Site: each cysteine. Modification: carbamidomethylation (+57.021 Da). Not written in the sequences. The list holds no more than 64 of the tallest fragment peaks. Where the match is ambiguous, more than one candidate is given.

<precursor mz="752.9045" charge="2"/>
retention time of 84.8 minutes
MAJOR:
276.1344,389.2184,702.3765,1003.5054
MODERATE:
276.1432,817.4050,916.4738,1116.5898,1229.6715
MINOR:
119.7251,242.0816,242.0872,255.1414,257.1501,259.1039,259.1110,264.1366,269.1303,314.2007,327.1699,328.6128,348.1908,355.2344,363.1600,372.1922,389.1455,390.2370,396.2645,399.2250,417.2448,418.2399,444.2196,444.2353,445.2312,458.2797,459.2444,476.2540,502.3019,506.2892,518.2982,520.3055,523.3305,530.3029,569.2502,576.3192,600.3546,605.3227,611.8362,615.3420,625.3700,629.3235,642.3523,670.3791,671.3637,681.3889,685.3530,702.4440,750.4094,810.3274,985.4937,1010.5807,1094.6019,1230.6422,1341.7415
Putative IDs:
1. FQLLSVDPSTLER	0.99
Elemental formula: C67H109N17O22; Error: +0.8 ppm; Matched intensity: 72%; Bond coverage: 9 of 12; Organism: Schizosaccharomyces pombe; Residues whose order the peaks leave open: F1-Q2, L11-R13
Assignments:
259.1110,b2-NH3
276.1344,b2
355.2344,internal-QLL
372.1922,b3-NH3
389.2184,b3
399.2250,internal-PSTL
417.2448,y3
502.3019,b4
518.2982,y4
605.3227,y5
615.3420,y11^2
685.3530,y6-NH3
702.3765,y6
817.4050,y7
916.4738,y8
985.4937,y9-H2O
1003.5054,y9
1116.5898,y10
1229.6715,y11

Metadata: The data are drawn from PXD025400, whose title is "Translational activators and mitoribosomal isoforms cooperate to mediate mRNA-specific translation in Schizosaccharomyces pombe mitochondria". Sample species: Schizosaccharomyces pombe 927. Experimental condition: material: mitochondria; extract: anti-cMyc immunoprecipitate. The proteins were cleaved with trypsin. The instrument used was timsTOF Pro.